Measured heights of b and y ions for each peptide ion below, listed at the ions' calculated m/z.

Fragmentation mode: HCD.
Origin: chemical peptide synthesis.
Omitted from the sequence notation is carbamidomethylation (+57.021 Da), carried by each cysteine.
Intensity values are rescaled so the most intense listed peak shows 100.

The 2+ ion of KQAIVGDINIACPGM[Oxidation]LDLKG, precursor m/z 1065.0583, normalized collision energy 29
204.134	52	y2
257.161	18	b2
317.218	60	y3
328.198	42	b3
432.245	24	y4
441.282	57	b4
540.350	59	b5
545.329	13	y5
597.372	13	b6
712.399	48	b7
825.483	34	b8
846.439	100	y8
939.526	27	b9
1006.470	31	y9
1052.610	28	b10
1077.507	36	y10
1123.647	33	b11
1283.678	29	b12

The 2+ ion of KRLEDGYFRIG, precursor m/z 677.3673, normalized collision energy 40
189.123	10	y2
285.203	19	b2
345.224	8	y3
398.287	2	b3
431.725	7	b7++
492.293	8	y4
505.259	2	b8++
527.330	11	b4
583.309	26	b9++
613.320	12	y10++
642.357	60	b5
655.356	5	y5
699.378	13	b6
712.378	100	y6
827.405	21	y7
862.442	20	b7
956.447	15	y8
1009.510	11	b8
1069.531	35	y9
1165.611	2	b9

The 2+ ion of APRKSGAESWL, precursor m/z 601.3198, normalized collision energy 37
132.102	17	y1
169.097	6	b2
299.177	5	b6++
318.181	32	y2
325.198	12	b3
399.217	14	b8++
442.733	47	b9++
453.293	6	b4
535.773	28	b10++
597.347	11	b6
668.384	35	b7
797.426	100	b8
884.458	80	b9
1070.538	10	b10

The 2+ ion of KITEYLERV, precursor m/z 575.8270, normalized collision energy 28
242.186	12	b2
274.187	4	y2
340.192	1	y5++
343.234	3	b3
403.230	4	y3
455.237	2	y7++
472.277	3	b4
511.779	1	y8++
516.314	7	y4
517.287	7	b8++
635.340	2	b5
679.377	18	y5
748.424	2	b6
808.420	14	y6
877.467	1	b7
909.468	100	y7
1022.552	31	y8

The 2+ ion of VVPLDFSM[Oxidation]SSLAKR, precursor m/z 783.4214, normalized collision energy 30
175.119	6	y1
199.144	6	b2
296.197	2	b3
303.214	1	y2
374.251	2	y3
448.237	1	y8++
487.335	1	y4
521.771	2	y9++
574.367	2	y5
579.285	7	y10++
635.827	3	y11++
661.399	3	y6
684.353	100	y12++
733.887	4	y13++
808.435	2	y7
895.467	7	y8
1042.535	7	y9
1157.562	9	y10
1270.646	3	y11
1367.699	10	y12

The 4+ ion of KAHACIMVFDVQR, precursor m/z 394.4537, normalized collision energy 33
113.071	3	b3+++
175.119	100	y1
200.139	2	b2
201.627	3	y3++
204.621	1	b4++
284.637	15	b5++
303.178	58	y2
337.198	4	b3
341.179	29	b6++
402.246	60	y3
406.699	13	b7++
408.235	6	b4
517.273	60	y4
568.266	17	b5
664.341	14	y5
681.350	24	b6

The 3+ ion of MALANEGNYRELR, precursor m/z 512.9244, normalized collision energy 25
175.119	1	y1
203.085	22	b2
288.203	5	y2
316.169	8	b3
368.709	1	y5++
387.206	1	b4
425.730	1	y6++
454.241	5	y7++
501.249	1	b5
518.762	4	y8++
575.784	27	y9++
611.302	65	y10++
625.285	1	b11++
667.844	100	y11++
703.363	61	y12++

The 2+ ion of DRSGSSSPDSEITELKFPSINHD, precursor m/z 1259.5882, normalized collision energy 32
271.104	98	y2
385.147	62	y3
498.231	11	y4
585.263	15	y5
677.285	14	b7
682.315	100	y6
829.384	29	y7
889.365	59	b9
957.479	13	y8
1105.439	15	b11

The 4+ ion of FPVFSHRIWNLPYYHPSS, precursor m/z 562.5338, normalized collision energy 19
106.050	1	y1
245.128	1	b2
290.135	4	y3
344.197	1	b3
425.690	49	y7++
427.194	2	y4
428.893	22	b10+++
466.587	17	b11+++
482.232	3	y8++
491.265	1	b4
492.774	1	b8++
498.938	3	b12+++
553.293	1	b13+++
557.279	1	y13+++
578.297	2	b5
585.814	1	b9++
590.257	8	y5
635.313	1	y15+++
642.835	100	b10++
653.334	2	b15+++
668.336	3	y16+++
699.378	55	b11++
700.687	7	y17+++
714.695	2	b17+++
715.356	1	b6
747.904	1	b12++
753.320	13	y6
829.436	1	b13++
850.373	54	y7
910.967	1	b14++

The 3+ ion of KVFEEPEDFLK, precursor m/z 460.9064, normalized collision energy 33
147.113	74	y1
204.136	2	y3++
228.171	12	b2
260.197	47	y2
365.692	8	b6++
374.697	80	y6++
375.239	26	b3
407.265	39	y3
504.282	49	b4
522.292	68	y4
633.324	90	b5
651.335	64	y5
730.377	5	b6
748.388	100	y6
859.420	8	b7
974.447	3	b8

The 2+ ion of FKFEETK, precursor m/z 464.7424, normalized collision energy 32
147.113	32	y1
248.160	39	y2
276.171	15	b2
377.203	14	y3
391.208	21	y6++
423.239	4	b3
506.246	13	y4
552.282	3	b4
653.314	100	y5
781.409	20	y6

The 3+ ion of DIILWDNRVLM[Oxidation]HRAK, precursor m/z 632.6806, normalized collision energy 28
147.113	7	y1
229.118	49	b2
342.202	36	b3
386.218	1	y6++
455.286	5	b4
511.310	1	y4
513.772	1	b8++
563.306	1	b9++
570.825	17	y9++
628.338	26	y10++
658.345	3	y5
721.378	97	y11++
771.429	3	y6
777.920	100	y12++
834.462	68	y13++

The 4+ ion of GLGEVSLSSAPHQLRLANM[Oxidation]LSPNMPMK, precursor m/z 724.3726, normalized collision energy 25
147.113	7	y1
171.113	56	b2
228.134	27	b3
357.177	30	b4
375.206	6	y3
456.245	20	b5
543.277	4	b6
568.291	3	b12++
632.320	20	b13++
632.992	5	y16+++
665.343	12	y17+++
689.022	5	y18+++
718.032	10	y19+++
747.043	41	y20+++
784.738	27	y21+++
813.748	100	y22+++
846.771	70	y23+++
880.454	7	y15++
889.785	14	y24+++
908.793	94	y25+++
948.984	4	y16++
997.510	29	y17++
998.515	23	b11
1033.029	7	y18++
1076.545	9	y19++
1120.061	12	y20++
1220.119	5	y22++

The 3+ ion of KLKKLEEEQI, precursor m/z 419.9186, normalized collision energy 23
132.102	15	y1
242.186	1	b2
370.281	1	b3
370.755	1	b6++
435.276	4	b7++
499.798	26	b8++
563.827	100	b9++
740.503	1	b6